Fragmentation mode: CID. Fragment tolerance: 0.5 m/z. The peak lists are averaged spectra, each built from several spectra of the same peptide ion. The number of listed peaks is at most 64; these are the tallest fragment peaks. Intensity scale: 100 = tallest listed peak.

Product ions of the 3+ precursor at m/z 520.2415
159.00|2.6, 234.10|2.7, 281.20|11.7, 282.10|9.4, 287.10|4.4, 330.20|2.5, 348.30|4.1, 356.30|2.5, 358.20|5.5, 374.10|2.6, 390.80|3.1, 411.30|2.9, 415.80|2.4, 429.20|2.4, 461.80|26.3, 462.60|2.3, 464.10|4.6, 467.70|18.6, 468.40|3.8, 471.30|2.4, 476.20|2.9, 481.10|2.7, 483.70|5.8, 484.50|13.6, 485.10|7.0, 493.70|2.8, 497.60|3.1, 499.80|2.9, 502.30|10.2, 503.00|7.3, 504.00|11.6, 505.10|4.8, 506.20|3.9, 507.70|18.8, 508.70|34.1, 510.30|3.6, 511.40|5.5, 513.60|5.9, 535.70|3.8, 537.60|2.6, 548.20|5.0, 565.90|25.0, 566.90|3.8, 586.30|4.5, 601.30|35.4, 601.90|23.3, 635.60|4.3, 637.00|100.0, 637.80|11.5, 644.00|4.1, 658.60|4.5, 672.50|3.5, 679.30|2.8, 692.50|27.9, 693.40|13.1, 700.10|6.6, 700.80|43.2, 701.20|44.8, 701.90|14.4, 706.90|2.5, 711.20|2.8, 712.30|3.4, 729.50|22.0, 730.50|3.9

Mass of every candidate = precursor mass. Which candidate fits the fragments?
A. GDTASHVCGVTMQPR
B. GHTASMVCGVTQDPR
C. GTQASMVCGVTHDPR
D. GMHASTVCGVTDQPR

GTQASMVCGVTHDPR, candidate C.

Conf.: 0.95
Annotated peaks: 601.30 is y11^2+, 637.00 is y12^2+, 701.20 is y13^2+, 159.00 is b2, 287.10 is b3, 358.20 is b4, 467.70 is b10^2+ or y13^3+